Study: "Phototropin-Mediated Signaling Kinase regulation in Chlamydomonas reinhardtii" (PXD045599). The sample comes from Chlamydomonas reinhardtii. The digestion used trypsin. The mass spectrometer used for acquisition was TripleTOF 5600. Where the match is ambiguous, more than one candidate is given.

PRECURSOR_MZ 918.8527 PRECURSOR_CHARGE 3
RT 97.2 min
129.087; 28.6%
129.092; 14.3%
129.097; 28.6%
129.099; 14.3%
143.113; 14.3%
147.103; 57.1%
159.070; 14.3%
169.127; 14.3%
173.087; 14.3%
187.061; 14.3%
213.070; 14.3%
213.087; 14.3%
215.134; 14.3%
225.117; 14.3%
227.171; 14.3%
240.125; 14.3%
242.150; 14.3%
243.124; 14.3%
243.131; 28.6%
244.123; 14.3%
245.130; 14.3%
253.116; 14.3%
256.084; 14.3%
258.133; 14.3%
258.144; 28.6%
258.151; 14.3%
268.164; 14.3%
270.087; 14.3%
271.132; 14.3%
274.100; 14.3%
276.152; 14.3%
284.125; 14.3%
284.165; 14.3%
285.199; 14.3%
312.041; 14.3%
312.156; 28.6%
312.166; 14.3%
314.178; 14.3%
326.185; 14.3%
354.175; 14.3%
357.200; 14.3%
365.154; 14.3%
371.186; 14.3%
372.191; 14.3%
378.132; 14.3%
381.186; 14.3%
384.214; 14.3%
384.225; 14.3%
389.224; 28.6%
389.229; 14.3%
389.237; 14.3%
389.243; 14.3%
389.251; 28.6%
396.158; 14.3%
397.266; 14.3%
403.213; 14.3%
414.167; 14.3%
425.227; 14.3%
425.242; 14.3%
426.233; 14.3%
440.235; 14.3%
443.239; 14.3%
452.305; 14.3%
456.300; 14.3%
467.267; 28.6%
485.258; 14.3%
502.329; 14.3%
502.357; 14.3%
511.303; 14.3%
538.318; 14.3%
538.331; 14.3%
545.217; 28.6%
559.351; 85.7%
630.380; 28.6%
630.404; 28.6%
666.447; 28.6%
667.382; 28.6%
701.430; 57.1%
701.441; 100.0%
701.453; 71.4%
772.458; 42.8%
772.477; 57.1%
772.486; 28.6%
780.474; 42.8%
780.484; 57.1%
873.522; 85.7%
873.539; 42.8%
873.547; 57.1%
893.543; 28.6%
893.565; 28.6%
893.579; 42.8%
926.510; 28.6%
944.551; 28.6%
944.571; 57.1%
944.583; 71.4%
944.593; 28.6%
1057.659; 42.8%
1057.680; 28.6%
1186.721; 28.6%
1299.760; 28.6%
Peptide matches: {"AGVKPDVILMGTGSELELATAAAGILEK": 0.90}
Molecular formula: C121H208N30O40S
Monoisotopic mass: 2753.4885 Da
Precursor mass error: +17.3 ppm
Explained intensity: 21%
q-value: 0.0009
Protein: transketolase (CHLRE_02g080200v5, A8IAN1)
Organism: Chlamydomonas reinhardtii
Residues the ladder does not order: A1-V7, M10-E15, L16-L18, E27-K28
Peak identities: 276.15 (y2), 389.24 (y3), 502.33 (y4), 559.35 (y5), 630.38 (y6), 701.43 (y7), 772.46 (y8), 873.52 (y9), 944.55 (y10), 1299.76 (y13), 667.38 (b7), 780.47 (b8), 893.54 (b9), 258.14 (y2-H2O)